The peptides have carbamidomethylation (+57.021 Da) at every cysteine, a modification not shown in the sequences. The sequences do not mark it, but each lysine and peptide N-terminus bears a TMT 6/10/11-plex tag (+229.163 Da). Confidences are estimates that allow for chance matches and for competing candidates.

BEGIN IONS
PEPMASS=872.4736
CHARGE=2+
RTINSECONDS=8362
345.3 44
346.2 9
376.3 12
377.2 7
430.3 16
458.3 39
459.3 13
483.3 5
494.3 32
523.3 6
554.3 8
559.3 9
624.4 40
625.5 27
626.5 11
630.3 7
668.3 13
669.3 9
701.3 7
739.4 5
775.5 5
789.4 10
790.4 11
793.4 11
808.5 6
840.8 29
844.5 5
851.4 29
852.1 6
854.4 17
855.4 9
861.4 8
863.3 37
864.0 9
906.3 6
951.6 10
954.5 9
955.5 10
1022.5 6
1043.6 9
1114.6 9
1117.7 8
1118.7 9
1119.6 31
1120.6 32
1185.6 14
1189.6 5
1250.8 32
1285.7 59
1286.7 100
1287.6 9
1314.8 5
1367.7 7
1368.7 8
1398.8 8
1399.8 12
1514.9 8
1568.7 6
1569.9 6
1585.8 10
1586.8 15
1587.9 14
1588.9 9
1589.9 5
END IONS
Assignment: SLEAAHLAIDVGYR
Confidence in the match: 0.90
Close rivals: DIPAYSQDTFK picked at isotope +1 (0.05)
The fragments do not clearly separate these candidates.
Modifications: only the fixed ones | Chemical formula: C75[13C]4H127N20[15N]O23 | Mass error: -11.0 ppm | Matched intensity: 23% | Order not shown by the fragments: S1-L2, H6-L7, I9-D10, V11-Y13
Peak annotations for the first candidate: y4 (494.3), y7 (793.4), y9 (1043.6), y10 (1114.6), y11 (1185.6), y12 (1314.8), b2 (430.3), b3 (559.3), b4 (630.3), b5 (701.3), b7 (951.6), b8 (1022.5), b10 (1250.8), b13 (1569.9), y7-H2O (775.5), b9-H2O (1117.7), parent-H2O^2 (863.3)

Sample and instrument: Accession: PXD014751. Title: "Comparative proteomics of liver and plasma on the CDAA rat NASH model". The sample was prepared from Rattus norvegicus. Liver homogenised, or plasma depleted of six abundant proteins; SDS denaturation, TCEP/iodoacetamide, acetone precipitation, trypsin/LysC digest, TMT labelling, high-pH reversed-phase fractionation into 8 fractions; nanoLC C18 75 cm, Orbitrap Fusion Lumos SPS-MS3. Experimental condition: strain: Han Wistar (RjHan:WI); time: 12 weeks on diet; diet: CDAA and CSAA animals mixed in one TMT plex. The proteins had been digested by trypsin. Recorded with CID fragmentation (instrument: Orbitrap Fusion Lumos). Low-resolution MS/MS; allow 0.5 m/z on fragment masses.